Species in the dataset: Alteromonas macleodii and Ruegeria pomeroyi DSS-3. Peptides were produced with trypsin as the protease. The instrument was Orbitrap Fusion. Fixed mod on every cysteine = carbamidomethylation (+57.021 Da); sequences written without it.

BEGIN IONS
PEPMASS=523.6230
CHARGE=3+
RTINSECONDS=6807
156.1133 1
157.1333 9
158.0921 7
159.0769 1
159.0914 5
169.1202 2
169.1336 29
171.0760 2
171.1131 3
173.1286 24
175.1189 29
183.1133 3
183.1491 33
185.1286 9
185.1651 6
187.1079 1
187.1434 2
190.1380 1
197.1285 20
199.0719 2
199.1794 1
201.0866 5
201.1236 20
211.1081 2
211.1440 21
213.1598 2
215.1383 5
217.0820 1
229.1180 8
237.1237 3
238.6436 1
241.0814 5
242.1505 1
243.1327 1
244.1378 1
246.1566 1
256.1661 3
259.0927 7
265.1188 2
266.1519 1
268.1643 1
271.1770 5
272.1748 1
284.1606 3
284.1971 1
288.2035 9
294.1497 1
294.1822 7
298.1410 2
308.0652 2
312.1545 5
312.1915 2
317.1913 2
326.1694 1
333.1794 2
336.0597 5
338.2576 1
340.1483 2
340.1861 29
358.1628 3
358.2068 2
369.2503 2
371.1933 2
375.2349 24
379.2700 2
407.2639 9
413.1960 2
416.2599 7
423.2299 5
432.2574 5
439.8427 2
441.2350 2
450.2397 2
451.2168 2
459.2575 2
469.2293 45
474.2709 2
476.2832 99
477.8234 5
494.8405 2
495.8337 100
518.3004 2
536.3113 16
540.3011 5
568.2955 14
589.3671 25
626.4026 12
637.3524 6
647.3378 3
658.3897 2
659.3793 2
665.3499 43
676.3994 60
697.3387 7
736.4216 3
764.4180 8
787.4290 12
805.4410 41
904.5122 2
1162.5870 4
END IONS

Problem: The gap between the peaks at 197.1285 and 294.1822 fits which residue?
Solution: With a residue mass of 97.0528, proline (P) matches the gap of 97.0537.

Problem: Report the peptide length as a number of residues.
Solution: Length: 14 residues.

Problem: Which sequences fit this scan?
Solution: PVPIEEVESITSIR
How sure: 99%

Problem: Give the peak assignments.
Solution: 158.0921 (y1-NH3), 169.1336 (a2), 173.1286 (internal SI-CO), 175.1189 (y1), 183.1133 (internal SI-H2O), 183.1491 (internal PI-CO), 187.1434 (internal IT-CO), 197.1285 (b2), 199.0719 (internal ES-H2O), 201.1236 (internal SI), 211.1081 (internal EV-H2O), 211.1440 (internal PI), 215.1383 (internal IT), 217.0820 (internal ES), 229.1180 (internal EV), 238.6436 (y4++), 241.0814 (internal EE-H2O), 243.1327 (internal IE), 259.0927 (internal EE), 271.1770 (y2-NH3), 288.2035 (y2), 294.1822 (b3), 340.1483 (internal EEV-H2O), 340.1861 (internal PIE), 358.1628 (internal EEV), 358.2068 (y3-NH3), 375.2349 (y3), 379.2700 (a4), 407.2639 (b4), 459.2575 (y4-NH3), 469.2293 (internal PIEE), 476.2832 (y4), 518.3004 (b5-H2O), 536.3113 (b5), 568.2955 (internal PIEEV), 589.3671 (y5), 637.3524 (a6), 647.3378 (b6-H2O), 658.3897 (y6-H2O), 665.3499 (b6), 676.3994 (y6), 697.3387 (internal PIEEVE), 736.4216 (a7), 764.4180 (b7), 787.4290 (y7-H2O), 805.4410 (y7), 904.5122 (y8), 1162.5870 (y10)

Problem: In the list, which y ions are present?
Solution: y1, y2, y3, y4, y5, y6, y7, y8 and y10.

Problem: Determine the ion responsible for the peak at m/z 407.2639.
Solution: You are looking at b4 at m/z 407.2639, which corresponds to the first 4 residues (PVPI), charge 1+.

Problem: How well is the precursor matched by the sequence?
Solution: Expected m/z 523.6225; deviation +0.9 ppm.

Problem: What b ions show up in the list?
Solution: b2, b3, b4, b5, b6 and b7.